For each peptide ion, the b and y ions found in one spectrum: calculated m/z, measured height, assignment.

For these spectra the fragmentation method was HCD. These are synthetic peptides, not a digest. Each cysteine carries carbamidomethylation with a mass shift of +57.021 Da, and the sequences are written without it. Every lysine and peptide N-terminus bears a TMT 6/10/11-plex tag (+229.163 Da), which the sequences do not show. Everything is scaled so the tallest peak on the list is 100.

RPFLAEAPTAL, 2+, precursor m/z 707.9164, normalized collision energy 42
132.102 16.0 y1+
203.139 13.0 y2+
304.187 5.0 y3+
386.271 29.0 b1+
401.239 11.0 y4+
407.760 21.0 b5++
472.277 100.0 y5+
507.800 42.0 b7++
556.327 20.0 b8++
606.851 8.0 b9++
630.393 2.0 b3+
743.477 4.0 b4+
814.514 8.0 b5+
943.556 41.0 b6+
1014.593 14.0 b7+
1212.694 1.0 b9+

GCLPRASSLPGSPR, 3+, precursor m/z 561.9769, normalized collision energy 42
175.119 51.5 y1+
257.143 18.2 y5++
272.172 29.3 y2+
287.192 11.1 b1+
359.204 7.1 y3+
407.234 22.2 b5++
416.225 20.2 y4+
436.235 1.0 y9++
442.752 2.0 b6++
447.222 81.8 b2+
486.268 4.0 b7++
513.278 100.0 y5+
514.286 23.2 y10++
529.784 36.4 b8++
560.306 89.9 b3+
562.812 11.1 y11++
586.326 38.4 b9++
619.354 5.1 y12++
626.362 12.1 y6+
634.853 7.1 b10++
657.359 3.0 b4+
663.364 29.3 b11++
699.370 5.1 y13++
706.880 11.1 b12++
713.394 15.1 y7+
755.406 8.1 b13++
800.426 19.2 y8+
871.463 23.2 y9+
1058.561 3.0 b8+
1171.646 3.0 b9+

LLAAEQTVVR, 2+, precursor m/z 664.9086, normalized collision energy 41
175.119 100.0 y1+
274.187 16.0 y2+
343.254 100.0 b1+
373.256 11.0 y3+
456.338 54.0 b2+
474.303 10.0 y4+
527.375 64.0 b3+
598.413 74.0 b4+
602.362 44.0 y5+
727.455 68.0 b5+
731.405 9.0 y6+
802.442 22.0 y7+
855.514 34.0 b6+
873.479 46.0 y8+
956.561 24.0 b7+
986.563 62.0 y9+
1055.630 7.0 b8+

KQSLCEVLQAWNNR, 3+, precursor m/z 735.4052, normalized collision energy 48
175.119 53.0 y1+
289.162 15.0 y2+
294.218 13.0 b1++
358.247 34.0 b2++
401.763 61.0 b3++
403.205 14.0 y3+
458.305 37.0 b4++
538.320 62.0 b5++
587.428 18.0 b1+
589.284 10.0 y4+
602.842 100.0 b6++
652.376 23.0 b7++
660.321 20.0 y5+
708.918 4.0 b8++
715.487 8.0 b2+
788.380 15.0 y6+
802.519 10.0 b3+
901.464 17.0 y7+
915.603 5.0 b4+
1000.532 6.0 y8+
1075.633 5.0 b5+
1129.575 4.0 y9+
1204.676 6.0 b6+
1303.744 2.0 b7+

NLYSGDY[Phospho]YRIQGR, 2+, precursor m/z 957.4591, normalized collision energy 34
175.119 10.0 y1+
232.140 8.0 y2+
344.213 52.0 b1+
360.199 10.0 y3+
457.297 43.0 b2+
473.283 11.0 y4+
518.242 2.0 y7++
604.266 1.0 y9++
620.361 29.0 b3+
629.384 2.0 y5+
647.782 1.0 y10++
707.393 11.0 b4+
721.321 2.0 b9++
729.314 3.0 y11++
764.414 4.0 b5+
777.863 1.0 b10++
785.856 5.0 y12++
792.448 3.0 y6+
841.893 5.0 b11++
870.403 15.0 b12++
879.441 100.0 b6+
1035.477 23.0 y7+
1122.471 3.0 b7+
1150.504 2.0 y8+
1207.526 5.0 y9+
1294.558 8.0 y10+
1441.635 1.0 b9+
1457.621 4.0 y11+
1570.705 1.0 y12+